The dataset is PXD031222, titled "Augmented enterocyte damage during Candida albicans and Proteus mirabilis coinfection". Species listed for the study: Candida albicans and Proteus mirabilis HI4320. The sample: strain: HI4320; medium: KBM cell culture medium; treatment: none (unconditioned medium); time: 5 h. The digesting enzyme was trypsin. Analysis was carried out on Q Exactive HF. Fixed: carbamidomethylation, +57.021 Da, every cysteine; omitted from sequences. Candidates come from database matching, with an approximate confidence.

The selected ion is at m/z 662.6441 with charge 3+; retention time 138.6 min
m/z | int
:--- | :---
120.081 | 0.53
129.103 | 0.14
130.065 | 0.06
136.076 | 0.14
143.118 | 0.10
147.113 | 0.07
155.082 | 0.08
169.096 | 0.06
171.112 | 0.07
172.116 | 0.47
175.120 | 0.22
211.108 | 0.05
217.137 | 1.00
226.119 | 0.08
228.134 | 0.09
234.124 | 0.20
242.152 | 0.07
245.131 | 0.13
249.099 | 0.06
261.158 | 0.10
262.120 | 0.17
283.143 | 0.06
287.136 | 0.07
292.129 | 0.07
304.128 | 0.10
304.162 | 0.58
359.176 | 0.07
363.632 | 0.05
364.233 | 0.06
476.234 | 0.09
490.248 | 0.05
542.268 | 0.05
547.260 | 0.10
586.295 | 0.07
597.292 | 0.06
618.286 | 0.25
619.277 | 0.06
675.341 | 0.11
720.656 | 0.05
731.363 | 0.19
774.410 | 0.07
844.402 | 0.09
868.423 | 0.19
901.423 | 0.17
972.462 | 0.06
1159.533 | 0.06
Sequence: MINFSSFYQHIAQDER (prob. 0.99)
PTMs: none; Elemental formula: C88H128N24O27S; Mass error: +0.2 ppm; Explained intensity: 61%; Bonds covered: 8 of 15; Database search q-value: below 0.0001; Protein match: tRNA U34 carboxymethyltransferase (cmoB, B4ETP0); Residues: 1-16; Taxon: Proteus mirabilis; Observed mass: 1984.910 Da; Residues the ladder does not order: M1-I2, F4-F7, Y8-Q9, A12-D14
Peak labels: 120.081 (imm(F)) | 136.076 (imm(Y)) | 175.120 (y1) | 217.137 (a2) | 228.134 (IN internal) | 234.124 (NF-CO internal) | 245.131 (b2) | 262.120 (NF internal) | 287.136 (y2-NH3) | 292.129 (YQ internal) | 304.162 (y2) | 359.176 (b3) | 542.268 (YQHI internal) | 618.286 (y5) | 619.277 (b10-H2O²⁺) | 731.363 (y6) | 868.423 (y7) | 1159.533 (y9)
Probable second peptide in the scan: FGVSAAAAVAVAAGPAEAAEEK (3+), giving 147.113 (y1) | 476.234 (y4) | 675.341 (b8) | 774.410 (b9) | 844.402 (y8) | 901.423 (y9) | 972.462 (y10)